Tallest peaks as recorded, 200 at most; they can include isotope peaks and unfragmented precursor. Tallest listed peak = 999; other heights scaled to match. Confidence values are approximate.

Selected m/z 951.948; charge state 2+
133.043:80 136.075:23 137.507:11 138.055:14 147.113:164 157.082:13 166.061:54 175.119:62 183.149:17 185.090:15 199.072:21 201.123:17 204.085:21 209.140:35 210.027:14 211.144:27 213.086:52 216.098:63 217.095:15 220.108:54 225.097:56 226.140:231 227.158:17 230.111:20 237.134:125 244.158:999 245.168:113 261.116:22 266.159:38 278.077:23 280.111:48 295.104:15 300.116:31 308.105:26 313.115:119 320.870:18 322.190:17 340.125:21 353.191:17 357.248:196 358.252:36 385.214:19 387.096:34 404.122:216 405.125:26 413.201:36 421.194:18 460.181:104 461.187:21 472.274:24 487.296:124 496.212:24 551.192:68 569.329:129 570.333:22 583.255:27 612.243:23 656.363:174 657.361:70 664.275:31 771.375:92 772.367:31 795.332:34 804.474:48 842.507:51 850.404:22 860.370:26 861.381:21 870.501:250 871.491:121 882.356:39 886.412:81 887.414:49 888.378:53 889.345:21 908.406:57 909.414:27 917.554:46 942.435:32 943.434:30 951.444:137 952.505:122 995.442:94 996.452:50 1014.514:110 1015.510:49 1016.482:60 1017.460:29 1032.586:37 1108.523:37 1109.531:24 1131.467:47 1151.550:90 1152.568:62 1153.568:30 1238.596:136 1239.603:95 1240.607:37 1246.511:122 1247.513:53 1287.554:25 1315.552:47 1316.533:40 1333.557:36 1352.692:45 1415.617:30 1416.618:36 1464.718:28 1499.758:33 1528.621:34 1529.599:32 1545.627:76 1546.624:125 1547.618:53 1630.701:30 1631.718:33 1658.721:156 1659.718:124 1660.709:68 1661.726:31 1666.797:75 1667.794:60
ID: NEC(+57.02)FLSHKDDSPDLPK picked at isotope +1 (0.90)
Calculated mass: 1900.8625 Da
Bonds covered: 13 of 15
Measured neutral mass: 1901.881 Da (M+1 peak)
Fragment ions: 133.04 = imm C(cam) | 147.11 = y1 | 216.10 = a2 | 300.12 = DSP internal | 353.19 = SHK internal | 357.25 = y3 | 358.25 = y3 isotope | 387.10 = b3-NH3 | 404.12 = b3 | 405.13 = b3 isotope | 413.20 = SPDL internal | 472.27 = y4 | 496.21 = HKDD internal | 551.19 = b4 | 569.33 = y5 | 570.33 = y5 isotope | 656.36 = y6 | 657.36 = y6 isotope | 664.28 = b5 | 771.38 = y7 | 860.37 = a7 | 861.38 = a7 isotope | 886.41 = y8 | 887.41 = y8 isotope | 888.38 = b7 | 942.44 = precursor-H2O++ | 1014.51 = y9 | 1015.51 = y9 isotope | 1131.47 = b9 | 1151.55 = y10 | 1238.60 = y11 | 1239.60 = y11 isotope | 1240.61 = y11 2nd isotope | 1246.51 = b10 | 1247.51 = b10 isotope | 1315.55 = b11-H2O | 1316.53 = b11-NH3 | 1333.56 = b11 | 1528.62 = b13-NH3 | 1545.63 = b13 | 1546.62 = b13 isotope | 1547.62 = b13 2nd isotope | 1658.72 = b14 | 1659.72 = b14 isotope | 1660.71 = b14 2nd isotope | 1661.73 = b14 3rd isotope

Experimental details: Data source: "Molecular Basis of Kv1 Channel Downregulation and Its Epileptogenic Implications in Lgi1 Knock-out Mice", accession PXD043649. Source species: Mus musculus. Conditions of this sample: extract: anti-Kv1.2 immunoprecipitate (CHAPS-solubilised). Protein digestion was performed with trypsin. Acquisition was done on Q Exactive.